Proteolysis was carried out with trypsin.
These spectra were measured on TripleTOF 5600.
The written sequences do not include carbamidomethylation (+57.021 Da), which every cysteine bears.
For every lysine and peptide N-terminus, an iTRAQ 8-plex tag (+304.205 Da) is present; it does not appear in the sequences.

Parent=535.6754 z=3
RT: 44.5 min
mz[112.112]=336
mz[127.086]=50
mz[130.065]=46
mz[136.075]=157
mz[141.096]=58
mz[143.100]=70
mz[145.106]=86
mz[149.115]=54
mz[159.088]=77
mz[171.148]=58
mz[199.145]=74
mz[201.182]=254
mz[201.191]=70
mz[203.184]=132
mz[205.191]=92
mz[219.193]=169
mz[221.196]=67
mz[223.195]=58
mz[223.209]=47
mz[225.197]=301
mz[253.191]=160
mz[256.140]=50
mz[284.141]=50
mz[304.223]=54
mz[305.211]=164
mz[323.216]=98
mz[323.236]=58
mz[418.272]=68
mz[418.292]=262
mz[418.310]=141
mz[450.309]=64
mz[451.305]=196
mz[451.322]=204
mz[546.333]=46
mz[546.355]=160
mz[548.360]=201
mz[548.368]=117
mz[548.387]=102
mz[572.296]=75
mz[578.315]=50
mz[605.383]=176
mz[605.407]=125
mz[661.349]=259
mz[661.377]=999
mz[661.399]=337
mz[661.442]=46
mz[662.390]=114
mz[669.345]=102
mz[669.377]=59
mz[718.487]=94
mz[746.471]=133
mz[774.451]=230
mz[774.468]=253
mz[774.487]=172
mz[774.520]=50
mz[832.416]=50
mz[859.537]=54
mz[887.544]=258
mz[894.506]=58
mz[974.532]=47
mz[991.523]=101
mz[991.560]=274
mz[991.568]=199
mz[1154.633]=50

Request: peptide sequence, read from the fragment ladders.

Neutral precursor mass: 1604.004 Da, from m/z 535.6754 at charge 3+.

Stepping through the y ions from the C-terminus, beginning from water plus a proton (19.018):
y1 451.322: +432.304 = K(+304.21)
y2 548.368: +97.046 = P
y3 605.383: +57.015 = G
y4 718.487: +113.104 = L/I
Interval from the last y ion to the full peptide (MH+): 886.52 = residues not identified by this step

The b ladder begins at 1.007 (a proton) and is read from the N-terminus:
b1 418.292: +417.285 = L/I with the terminal +304.21
b2 546.355: +128.063 = Q
b3 661.377: +115.022 = D
b4 774.468: +113.091 = L/I
b5 887.544: +113.076 = L/I

The matching sequence is LQDLLLGPK, which has a calculated mass of 1604.012 Da. Telling L from I takes more than these masses.

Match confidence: 0.99
Peak annotations:
whole tag 305.211
b1 418.292
y1 451.322
b2 546.355
y2 548.368
y3 605.383
b3 661.377
y4 718.487
a4 746.471
b4 774.468
b5 887.544